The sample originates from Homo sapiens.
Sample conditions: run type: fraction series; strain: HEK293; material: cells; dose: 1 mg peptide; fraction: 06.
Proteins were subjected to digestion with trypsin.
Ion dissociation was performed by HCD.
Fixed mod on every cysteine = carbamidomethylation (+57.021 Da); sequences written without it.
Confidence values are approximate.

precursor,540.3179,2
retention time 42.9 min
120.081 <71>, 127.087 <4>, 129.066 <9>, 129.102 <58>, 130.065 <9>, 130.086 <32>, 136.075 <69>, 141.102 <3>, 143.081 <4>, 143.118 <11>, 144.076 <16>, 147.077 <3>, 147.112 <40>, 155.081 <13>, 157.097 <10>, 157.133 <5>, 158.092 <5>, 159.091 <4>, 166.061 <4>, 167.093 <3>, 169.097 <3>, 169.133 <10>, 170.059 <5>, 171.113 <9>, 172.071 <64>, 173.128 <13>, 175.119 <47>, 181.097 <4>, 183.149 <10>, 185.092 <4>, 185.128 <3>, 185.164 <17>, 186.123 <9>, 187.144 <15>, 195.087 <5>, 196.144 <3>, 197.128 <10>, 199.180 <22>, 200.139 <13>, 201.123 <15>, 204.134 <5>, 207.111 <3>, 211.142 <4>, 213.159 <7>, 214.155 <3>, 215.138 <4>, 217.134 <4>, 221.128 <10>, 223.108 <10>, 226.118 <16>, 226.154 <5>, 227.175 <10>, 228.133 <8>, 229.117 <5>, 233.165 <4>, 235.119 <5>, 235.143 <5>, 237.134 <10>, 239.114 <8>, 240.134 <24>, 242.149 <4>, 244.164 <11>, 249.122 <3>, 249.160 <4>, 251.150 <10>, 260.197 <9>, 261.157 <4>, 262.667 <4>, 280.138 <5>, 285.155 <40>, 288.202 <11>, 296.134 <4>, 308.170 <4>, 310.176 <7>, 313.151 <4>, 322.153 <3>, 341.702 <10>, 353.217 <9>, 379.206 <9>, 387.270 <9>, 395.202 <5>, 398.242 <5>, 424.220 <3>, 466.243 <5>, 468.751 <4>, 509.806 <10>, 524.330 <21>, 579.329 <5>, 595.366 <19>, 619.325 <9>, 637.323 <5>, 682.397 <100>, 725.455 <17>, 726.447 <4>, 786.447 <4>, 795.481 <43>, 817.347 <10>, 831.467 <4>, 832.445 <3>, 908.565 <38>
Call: [Carbamyl]-QLISAHVLR [0.99]
Backbone bonds with an ion: 8 of 8
From protein: E3 ubiquitin-protein ligase UBR4 (UBR4, Q5T4S7)
Residues the ladder does not order: none
Fragment annotation:
144.076 a1
158.092 y1-NH3
172.071 b1
175.119 y1
262.667 y4^2
285.155 b2
288.202 y2
296.134 internal SAH
308.170 internal AHV
341.702 y6^2
387.270 y3
395.202 internal SAHV
398.242 b3
524.330 y4
595.366 y5
682.397 y6
795.481 y7
908.565 y8